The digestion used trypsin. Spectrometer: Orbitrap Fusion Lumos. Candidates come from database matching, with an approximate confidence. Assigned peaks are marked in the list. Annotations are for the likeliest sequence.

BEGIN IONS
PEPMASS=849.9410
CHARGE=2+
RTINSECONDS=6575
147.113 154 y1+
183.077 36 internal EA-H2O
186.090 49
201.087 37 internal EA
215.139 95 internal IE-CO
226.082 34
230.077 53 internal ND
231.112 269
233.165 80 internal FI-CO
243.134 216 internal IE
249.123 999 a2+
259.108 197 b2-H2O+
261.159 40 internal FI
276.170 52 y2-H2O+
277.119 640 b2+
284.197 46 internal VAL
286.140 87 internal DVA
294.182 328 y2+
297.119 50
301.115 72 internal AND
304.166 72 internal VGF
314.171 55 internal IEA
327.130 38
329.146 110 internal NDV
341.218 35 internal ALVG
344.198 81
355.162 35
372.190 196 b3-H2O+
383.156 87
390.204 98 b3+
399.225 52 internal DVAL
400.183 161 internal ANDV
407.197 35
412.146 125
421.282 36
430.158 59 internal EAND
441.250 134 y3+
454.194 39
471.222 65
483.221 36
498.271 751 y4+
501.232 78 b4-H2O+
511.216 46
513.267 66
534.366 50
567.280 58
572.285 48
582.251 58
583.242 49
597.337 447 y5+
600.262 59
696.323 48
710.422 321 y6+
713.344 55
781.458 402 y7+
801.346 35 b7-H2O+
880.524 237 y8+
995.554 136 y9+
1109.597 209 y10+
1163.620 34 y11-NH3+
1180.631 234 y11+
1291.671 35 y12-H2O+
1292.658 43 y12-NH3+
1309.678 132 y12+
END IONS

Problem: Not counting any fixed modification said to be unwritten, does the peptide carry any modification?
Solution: No, none to report.

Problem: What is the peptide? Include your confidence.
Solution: EFIEANDVALVGFFK
Reliability: 0.99
Close rivals: none

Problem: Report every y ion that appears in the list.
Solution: y1, y2, y3, y4, y5, y6, y7, y8, y9, y10, y11 and y12.